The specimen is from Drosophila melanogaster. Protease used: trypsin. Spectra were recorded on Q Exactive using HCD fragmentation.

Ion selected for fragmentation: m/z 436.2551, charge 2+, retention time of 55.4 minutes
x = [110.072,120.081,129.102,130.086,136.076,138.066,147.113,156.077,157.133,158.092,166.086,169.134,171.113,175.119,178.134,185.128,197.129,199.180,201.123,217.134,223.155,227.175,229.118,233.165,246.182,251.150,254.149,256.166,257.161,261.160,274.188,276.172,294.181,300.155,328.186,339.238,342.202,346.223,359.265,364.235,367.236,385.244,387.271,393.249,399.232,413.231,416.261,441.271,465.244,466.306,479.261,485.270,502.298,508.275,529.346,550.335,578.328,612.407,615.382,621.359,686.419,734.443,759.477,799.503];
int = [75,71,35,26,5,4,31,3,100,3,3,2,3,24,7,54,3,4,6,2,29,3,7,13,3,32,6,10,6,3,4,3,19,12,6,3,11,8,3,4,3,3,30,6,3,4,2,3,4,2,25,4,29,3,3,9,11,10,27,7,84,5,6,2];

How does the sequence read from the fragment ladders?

The uncharged mass of the precursor at m/z 436.2551 (2+) is 870.496 Da.

y series, reading in from the C-terminus, initial value water plus a proton (19.018):
y1 147.113: +128.095 = K
y2 294.181: +147.068 = F
y3 393.249: +99.068 = V
y4 508.275: +115.026 = D
y5 621.359: +113.084 = L/I
y6 734.443: +113.084 = L/I
From: last y ion; to: whole peptide (MH+); difference: 137.06 = H

For the b series, read from the N-terminus and start from a proton (1.007):
b2 251.150: +250.143 = possibly H + L/I
b3 364.235: +113.085 = L/I
b4 479.261: +115.026 = D
b5 578.328: +99.067 = V
Step from the final b ion to the whole peptide (MH+ - H2O): 275.16 = possibly F + K

Calculated mass 870.496 Da; matched peptide HLLDVFK. The steps do not tell L from I, so the letters chosen there are not shown by the ladders.

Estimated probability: 99%
Fragment matches:
ion	m/z
H immonium	110.072
F immonium	120.081
y1-H2O	129.102
y1-NH3	130.086
y1	147.113
a2	223.155
b2	251.150
y2-H2O	276.172
y2	294.181
internal LDV	328.186
internal LLD	342.202
b3-H2O	346.223
b3	364.235
y3	393.249
internal LLDV	441.271
b4	479.261
y4	508.275
a5	550.335
b5	578.328
y5	621.359
y6	734.443